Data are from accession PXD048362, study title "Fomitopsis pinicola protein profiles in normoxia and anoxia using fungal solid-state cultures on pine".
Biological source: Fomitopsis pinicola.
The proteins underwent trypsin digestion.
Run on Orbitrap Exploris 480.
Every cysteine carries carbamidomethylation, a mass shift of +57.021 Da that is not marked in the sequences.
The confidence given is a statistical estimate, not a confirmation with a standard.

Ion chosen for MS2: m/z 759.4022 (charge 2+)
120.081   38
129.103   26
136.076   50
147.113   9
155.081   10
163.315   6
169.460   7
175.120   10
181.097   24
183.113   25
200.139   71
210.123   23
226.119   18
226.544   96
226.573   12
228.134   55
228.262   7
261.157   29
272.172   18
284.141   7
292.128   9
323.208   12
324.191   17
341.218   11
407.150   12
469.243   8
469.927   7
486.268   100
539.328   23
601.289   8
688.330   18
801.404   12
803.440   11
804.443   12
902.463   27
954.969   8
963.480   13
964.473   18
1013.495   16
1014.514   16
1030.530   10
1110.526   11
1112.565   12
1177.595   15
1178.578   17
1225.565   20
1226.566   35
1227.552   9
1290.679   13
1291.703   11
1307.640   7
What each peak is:
- 486.268: y4
- 200.139: a2
- 228.134: b2
- 120.081: immonium F
- 261.157: y2
- 902.463: y8
- 129.103: y1-H2O
- 210.123: b2-H2O
- 688.330: y6
- 226.119: int(PQ)
- 324.191: b3-NH3
- 1013.495: y9-NH3
- 1014.514: b9-H2O
- 1177.595: y10
- 1290.679: y11
- 801.404: y7
- 323.208: b3-H2O
- 1112.565: b10-NH3
- 341.218: b3
- 1030.530: y9
- 147.113: y1
- 601.289: y5
- 469.243: y4-NH3
First choice: QVIFQTLSDPQNK
Confidence: very strong, 99%
PTMs: none
Precursor mass error: +0.8 ppm